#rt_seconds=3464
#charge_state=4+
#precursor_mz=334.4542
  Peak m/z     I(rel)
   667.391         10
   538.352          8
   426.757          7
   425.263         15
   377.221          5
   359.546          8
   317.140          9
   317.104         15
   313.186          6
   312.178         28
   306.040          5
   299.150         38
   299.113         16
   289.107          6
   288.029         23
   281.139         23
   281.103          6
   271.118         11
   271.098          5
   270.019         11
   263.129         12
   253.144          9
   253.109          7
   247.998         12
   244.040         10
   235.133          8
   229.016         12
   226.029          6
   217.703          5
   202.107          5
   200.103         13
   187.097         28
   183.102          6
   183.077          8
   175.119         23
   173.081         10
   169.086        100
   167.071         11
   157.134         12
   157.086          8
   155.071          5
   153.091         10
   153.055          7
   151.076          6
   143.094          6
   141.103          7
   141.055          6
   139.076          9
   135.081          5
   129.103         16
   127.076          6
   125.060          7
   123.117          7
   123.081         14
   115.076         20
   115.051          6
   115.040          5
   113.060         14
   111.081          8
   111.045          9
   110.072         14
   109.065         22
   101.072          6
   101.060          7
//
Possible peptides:
#1 LAQLK(gg)ELIHR (confidence 0.90)
Error: +3.5 ppm | Share of listed intensity explained: 16% | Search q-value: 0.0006
Identified fragments:
- imm Q, 101.072
- imm H, 110.072
- a2, 157.134
- y1, 175.119
- y2, 312.178
- b3, 313.186
- y3, 425.263
- y4, 538.352
- y5, 667.391

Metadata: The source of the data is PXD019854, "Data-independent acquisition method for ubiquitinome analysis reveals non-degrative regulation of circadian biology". Taxonomy: Homo sapiens. Recorded for this sample: strain: U2OS; material: cells; treatment: MG132 (proteasome inhibitor); dose: 10 µM; time: 4 h; medium: DMEM with 10% fetal bovine serum; extract: diGly (K-ε-GG) antibody enrichment; fraction: pool P1. Peptides were produced with trypsin as the protease. The peptide ions were fragmented by HCD; the mass spectrometer was Q Exactive.